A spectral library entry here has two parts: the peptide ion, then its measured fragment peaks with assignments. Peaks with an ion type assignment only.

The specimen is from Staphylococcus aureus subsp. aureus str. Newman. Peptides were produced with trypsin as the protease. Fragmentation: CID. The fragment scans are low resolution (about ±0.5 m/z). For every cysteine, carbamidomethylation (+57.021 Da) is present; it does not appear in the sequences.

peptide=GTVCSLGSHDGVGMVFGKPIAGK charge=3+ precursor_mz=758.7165
m/z:409.4 int:9 assignment:y8(2+)
m/z:459.0 int:10 assignment:y9(2+)
m/z:485.4 int:13 assignment:y5
m/z:553.0 int:18 assignment:y11(2+)
m/z:600.5 int:9 assignment:b6-H2O
m/z:613.5 int:7 assignment:y6
m/z:630.8 int:7 assignment:y13(2+)
m/z:670.6 int:40 assignment:y7
m/z:671.5 int:13 assignment:y7 13C
m/z:706.5 int:47 assignment:y21(3+)
m/z:720.6 int:16 assignment:b15-H2O(2+)
m/z:744.5 int:13 assignment:b8-H2O
m/z:799.5 int:6 assignment:y8-H2O
m/z:800.7 int:17 assignment:y16(2+)
m/z:817.5 int:53 assignment:y8
m/z:818.6 int:19 assignment:y8 13C
m/z:829.2 int:100 assignment:y17(2+)
m/z:885.8 int:31 assignment:y18(2+)
m/z:916.6 int:18 assignment:y9
m/z:917.6 int:8 assignment:y9 13C
m/z:929.3 int:69 assignment:y19(2+)
m/z:1009.3 int:58 assignment:y20(2+)
m/z:1058.9 int:12 assignment:y21(2+)
m/z:1104.7 int:14 assignment:y11
m/z:1105.6 int:9 assignment:y11 13C
m/z:1170.4 int:12 assignment:b12
m/z:1227.7 int:6 assignment:b13
m/z:1358.7 int:8 assignment:b14
m/z:1359.7 int:6 assignment:b14 13C
Match probability: 99%

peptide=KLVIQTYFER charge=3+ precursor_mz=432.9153
m/z:291.7 int:18 assignment:b5(2+)
m/z:414.6 int:100 assignment:b7-H2O(2+)
m/z:423.6 int:99 assignment:b7(2+)
m/z:451.3 int:99 assignment:y3
m/z:454.4 int:23 assignment:b4
m/z:582.5 int:19 assignment:b5
Match probability: 98%

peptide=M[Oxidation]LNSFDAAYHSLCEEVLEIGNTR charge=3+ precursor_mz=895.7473
m/z:447.2 int:41 assignment:y4
m/z:560.4 int:43 assignment:y5
m/z:689.5 int:47 assignment:y6
m/z:764.0 int:14 assignment:b13(2+)
m/z:802.6 int:65 assignment:y7
m/z:803.6 int:13 assignment:y7 13C
m/z:883.9 int:37 assignment:b15-H2O(2+)
m/z:942.4 int:53 assignment:b16(2+)
m/z:945.9 int:22 assignment:y16(2+)
m/z:999.0 int:48 assignment:b17(2+)
m/z:1063.9 int:100 assignment:b18(2+)
m/z:1112.6 int:37 assignment:y19(2+)
m/z:1120.5 int:86 assignment:b19(2+)
m/z:1148.6 int:33 assignment:b20(2+) or b10-H2O
m/z:1213.4 int:56 assignment:y21(2+)
Match probability: 99%

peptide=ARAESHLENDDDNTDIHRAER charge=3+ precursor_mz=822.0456
m/z:375.2 int:10 assignment:y3
m/z:391.3 int:80 assignment:y6(2+)
m/z:428.3 int:10 assignment:b4
m/z:556.3 int:100 assignment:y9(2+)
m/z:613.8 int:47 assignment:y10(2+)
m/z:652.3 int:10 assignment:b6
m/z:671.4 int:45 assignment:y11(2+)
m/z:677.2 int:10 assignment:b12(2+)
m/z:734.6 int:15 assignment:b13(2+)
m/z:764.4 int:11 assignment:b20(3+) or y6-NH3
m/z:850.5 int:10 assignment:y14(2+)
m/z:894.6 int:23 assignment:b8
m/z:907.3 int:7 assignment:y15(2+)
m/z:975.9 int:10 assignment:y16(2+)
m/z:1019.1 int:32 assignment:y17(2+)
m/z:1046.0 int:17 assignment:b18(2+)
m/z:1083.5 int:9 assignment:y18(2+)
m/z:1119.3 int:35 assignment:y19(2+)
m/z:1123.6 int:62 assignment:b10
m/z:1124.6 int:28 assignment:b10 13C
m/z:1136.8 int:22 assignment:b20-H2O(2+)
m/z:1145.8 int:76 assignment:b20(2+)
m/z:1238.6 int:35 assignment:b11
m/z:1239.7 int:18 assignment:b11 13C
m/z:1353.7 int:33 assignment:b12
m/z:1354.6 int:17 assignment:b12 13C
m/z:1683.7 int:29 assignment:b15
m/z:1684.8 int:24 assignment:b15 13C
Match probability: 99%